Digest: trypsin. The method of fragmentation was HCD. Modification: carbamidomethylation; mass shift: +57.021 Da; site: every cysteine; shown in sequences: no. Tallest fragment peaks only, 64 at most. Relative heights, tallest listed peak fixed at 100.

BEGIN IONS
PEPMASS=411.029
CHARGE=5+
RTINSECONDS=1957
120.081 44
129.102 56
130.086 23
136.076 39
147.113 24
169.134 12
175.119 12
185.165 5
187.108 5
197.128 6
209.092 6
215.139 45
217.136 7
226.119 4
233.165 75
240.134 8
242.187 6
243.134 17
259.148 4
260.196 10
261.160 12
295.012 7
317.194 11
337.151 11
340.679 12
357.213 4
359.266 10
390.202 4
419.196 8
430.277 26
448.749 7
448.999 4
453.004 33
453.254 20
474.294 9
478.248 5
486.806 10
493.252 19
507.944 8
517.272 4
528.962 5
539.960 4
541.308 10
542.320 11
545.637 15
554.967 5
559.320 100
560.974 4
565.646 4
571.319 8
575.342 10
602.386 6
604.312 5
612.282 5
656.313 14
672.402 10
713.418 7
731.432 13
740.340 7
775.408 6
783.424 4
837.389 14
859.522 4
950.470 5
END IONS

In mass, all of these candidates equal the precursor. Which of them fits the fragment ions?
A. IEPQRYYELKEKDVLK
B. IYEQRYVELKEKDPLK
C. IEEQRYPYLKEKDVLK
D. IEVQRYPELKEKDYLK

Choice A, IEPQRYYELKEKDVLK.

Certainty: near certain
Peak identities: 129.10 -> y1-H2O+, 130.09 -> y1-NH3+, 136.08 -> imm(Y), 147.11 -> y1+, 215.14 -> a2+, 242.19 -> y2-H2O+, 243.13 -> b2+, 260.20 -> y2+, 357.21 -> y6-H2O++, 359.27 -> y3+, 474.29 -> y4+, 486.81 -> y8++, 542.32 -> y9-H2O++, 571.32 -> y13+++, 602.39 -> y5+, 612.28 -> int(RYYE), 713.42 -> y6-H2O+, 731.43 -> y6+, 783.42 -> y12-H2O++, 837.39 -> int(PQRYYE), 859.52 -> y7+, 950.47 -> b7+